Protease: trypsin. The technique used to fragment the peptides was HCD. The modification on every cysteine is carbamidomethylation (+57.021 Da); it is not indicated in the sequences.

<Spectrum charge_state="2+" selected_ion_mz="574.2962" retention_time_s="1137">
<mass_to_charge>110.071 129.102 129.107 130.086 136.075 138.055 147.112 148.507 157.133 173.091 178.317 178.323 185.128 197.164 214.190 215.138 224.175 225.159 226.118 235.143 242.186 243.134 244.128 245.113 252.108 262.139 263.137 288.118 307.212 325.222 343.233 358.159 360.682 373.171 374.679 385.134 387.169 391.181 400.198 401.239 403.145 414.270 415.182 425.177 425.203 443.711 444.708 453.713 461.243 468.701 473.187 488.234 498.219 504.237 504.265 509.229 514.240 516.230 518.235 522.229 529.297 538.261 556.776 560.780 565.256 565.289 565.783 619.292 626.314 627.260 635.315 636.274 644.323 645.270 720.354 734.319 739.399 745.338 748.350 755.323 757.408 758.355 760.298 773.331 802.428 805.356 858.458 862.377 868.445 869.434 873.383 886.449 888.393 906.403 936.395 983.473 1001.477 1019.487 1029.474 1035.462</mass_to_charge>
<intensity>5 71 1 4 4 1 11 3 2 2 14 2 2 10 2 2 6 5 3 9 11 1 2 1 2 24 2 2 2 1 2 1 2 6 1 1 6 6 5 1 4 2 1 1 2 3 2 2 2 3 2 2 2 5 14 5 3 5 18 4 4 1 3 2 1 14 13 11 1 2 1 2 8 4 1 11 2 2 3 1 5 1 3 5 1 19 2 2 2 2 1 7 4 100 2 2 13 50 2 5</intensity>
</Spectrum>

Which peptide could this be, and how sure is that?
1. KLTADDLEDK (confidence 99%)

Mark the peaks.
129.10: y_1-H2O
130.09: y_1-NH3
147.11: y_1
173.09: int. TA
214.19: a_2
215.14: int. LT
224.18: b_2-H2O
225.16: b_2-NH3
242.19: b_2
243.13: int. LE
244.13: y_2-H2O
245.11: y_2-NH3
262.14: y_2
288.12: int. TAD
325.22: b_3-H2O
343.23: b_3
358.16: int. DLE
373.17: y_3-H2O
391.18: y_3
403.15: int. TADD
414.27: b_4
415.18: int. ADDL
473.19: int. DDLE
504.27: y_4
529.30: b_5
565.29: prec-H2O^2+
565.78: prec-NH3^2+
619.29: y_5
626.31: b_6-H2O
644.32: b_6
734.32: y_6
739.40: b_7-H2O
757.41: b_7
805.36: y_7
858.46: a_8
868.45: b_8-H2O
886.45: b_8
888.39: y_8-H2O
906.40: y_8
983.47: b_9-H2O
1001.48: b_9
1019.49: y_9

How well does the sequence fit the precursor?
The calculated m/z equals 574.2957; accordingly, the error equals +0.9 ppm.